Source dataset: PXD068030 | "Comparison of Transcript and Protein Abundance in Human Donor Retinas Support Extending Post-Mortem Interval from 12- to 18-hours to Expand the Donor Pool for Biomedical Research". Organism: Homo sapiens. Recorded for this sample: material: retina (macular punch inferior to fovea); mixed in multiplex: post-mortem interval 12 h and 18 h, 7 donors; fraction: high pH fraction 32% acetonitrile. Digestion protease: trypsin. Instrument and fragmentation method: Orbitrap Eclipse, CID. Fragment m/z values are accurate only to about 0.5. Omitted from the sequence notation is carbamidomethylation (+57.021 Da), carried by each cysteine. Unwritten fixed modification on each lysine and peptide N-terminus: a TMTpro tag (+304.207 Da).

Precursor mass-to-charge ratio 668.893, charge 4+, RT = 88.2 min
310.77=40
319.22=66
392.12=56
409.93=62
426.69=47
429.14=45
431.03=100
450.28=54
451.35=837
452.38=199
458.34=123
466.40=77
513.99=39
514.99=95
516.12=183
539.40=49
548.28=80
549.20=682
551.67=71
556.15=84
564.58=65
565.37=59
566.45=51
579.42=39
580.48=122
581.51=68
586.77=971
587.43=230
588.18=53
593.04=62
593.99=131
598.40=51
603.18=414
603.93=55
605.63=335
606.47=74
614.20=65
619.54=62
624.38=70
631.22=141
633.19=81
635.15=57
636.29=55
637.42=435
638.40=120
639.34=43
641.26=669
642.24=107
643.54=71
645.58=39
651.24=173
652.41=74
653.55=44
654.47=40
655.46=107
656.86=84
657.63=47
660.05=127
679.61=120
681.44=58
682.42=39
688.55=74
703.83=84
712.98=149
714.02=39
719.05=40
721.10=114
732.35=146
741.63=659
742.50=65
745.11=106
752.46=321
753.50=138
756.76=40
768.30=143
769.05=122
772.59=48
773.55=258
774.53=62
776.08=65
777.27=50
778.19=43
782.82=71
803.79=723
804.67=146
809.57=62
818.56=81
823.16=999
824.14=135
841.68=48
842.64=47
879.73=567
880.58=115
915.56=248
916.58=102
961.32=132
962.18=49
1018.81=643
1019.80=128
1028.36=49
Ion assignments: 823.16: b10²⁺, 451.35: y1, 1018.81: b13²⁺, 879.73: b11²⁺, 637.42: y2, 752.46: y3, 773.55: b9²⁺, 915.56: y4, 452.38: y1 iso1, 631.22: b6²⁺, 753.50: y3 iso1, 961.32: b12²⁺, 458.34: y4²⁺, 580.48: b5²⁺, 679.61: b7-H2O²⁺, 638.40: y2 iso1, 745.11: b8²⁺, 916.58: y4 iso1, 514.99: y5²⁺ or b4-H2O²⁺, 593.04: y7²⁺
Ranked matches: {"DKPPLTDLGVLYDWK": "near certain"}
Modified residues: only the fixed ones
Formula: C107[13C]21H201N21[15N]6O33
Monoisotopic mass: 2671.5407 Da
Explained intensity: 36%
Cleavages seen: 9 of 14
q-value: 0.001
Protein's organism: Homo sapiens